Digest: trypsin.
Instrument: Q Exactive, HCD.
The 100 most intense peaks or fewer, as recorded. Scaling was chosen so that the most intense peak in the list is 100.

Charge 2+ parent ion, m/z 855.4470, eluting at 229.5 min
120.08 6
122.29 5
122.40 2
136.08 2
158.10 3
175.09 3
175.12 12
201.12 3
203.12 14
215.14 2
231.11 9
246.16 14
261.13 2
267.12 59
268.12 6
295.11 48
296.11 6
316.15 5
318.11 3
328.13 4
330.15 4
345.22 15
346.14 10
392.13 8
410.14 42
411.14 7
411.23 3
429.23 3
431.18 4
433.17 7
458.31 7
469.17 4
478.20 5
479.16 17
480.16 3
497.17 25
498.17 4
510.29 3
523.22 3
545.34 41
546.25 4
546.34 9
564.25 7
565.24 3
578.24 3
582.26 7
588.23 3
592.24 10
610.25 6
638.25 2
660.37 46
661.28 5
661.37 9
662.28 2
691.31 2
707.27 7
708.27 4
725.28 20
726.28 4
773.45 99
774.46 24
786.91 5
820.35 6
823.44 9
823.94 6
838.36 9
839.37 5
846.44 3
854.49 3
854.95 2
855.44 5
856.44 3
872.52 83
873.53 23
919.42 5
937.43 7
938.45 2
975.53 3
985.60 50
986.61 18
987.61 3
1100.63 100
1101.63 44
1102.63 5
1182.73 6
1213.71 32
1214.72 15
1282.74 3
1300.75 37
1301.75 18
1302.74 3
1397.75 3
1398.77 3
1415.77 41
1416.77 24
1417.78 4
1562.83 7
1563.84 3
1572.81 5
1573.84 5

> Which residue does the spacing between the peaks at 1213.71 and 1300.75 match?
The residue matching the gap of 87.04 is serine (S), residue mass 87.03.

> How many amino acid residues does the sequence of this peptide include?
Its length is 15 residues.

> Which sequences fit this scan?
MYDSLDLVIDSIVAR (near certain)

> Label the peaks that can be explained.
136.08 imm(Y)
175.12 y1
201.12 int. SL
246.16 y2
267.12 a2
268.12 a2 iso1
295.11 b2
296.11 b2 iso1
316.15 int. DSL
345.22 y3
392.13 b3-H2O
410.14 b3
411.14 b3 iso1
429.23 int. SLDL
431.18 int. DSLD
458.31 y4
469.17 a4
479.16 b4-H2O
480.16 b4-H2O iso1
497.17 b4
498.17 b4 iso1
545.34 y5
546.34 y5 iso1
582.26 a5
592.24 b5-H2O
610.25 b5
660.37 y6
661.37 y6 iso1
707.27 b6-H2O
725.28 b6
726.28 b6 iso1
773.45 y7
774.46 y7 iso1
820.35 b7-H2O
838.36 b7
839.37 b7 iso1
846.44 p-H2O^2+
855.44 p^2+
872.52 y8
873.53 y8 iso1
919.42 b8-H2O
937.43 b8
985.60 y9
986.61 y9 iso1
987.61 y9 iso2
1100.63 y10
1101.63 y10 iso1
1102.63 y10 iso2
1213.71 y11
1214.72 y11 iso1
1282.74 y12-H2O
1300.75 y12
1301.75 y12 iso1
1397.75 y13-H2O
1398.77 y13-H2O iso1
1415.77 y13
1416.77 y13 iso1
1417.78 y13 iso2

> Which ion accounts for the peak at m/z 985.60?
That peak, m/z 985.60, is y9: the last 9 residues (LVIDSIVAR), charge 1+.

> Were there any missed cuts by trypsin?
Zero.

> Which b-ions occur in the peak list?
b2, b3, b4, b5, b6, b7 and b8.

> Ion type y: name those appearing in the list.
y1, y2, y3, y4, y5, y6, y7, y8, y9, y10, y11, y12 and y13.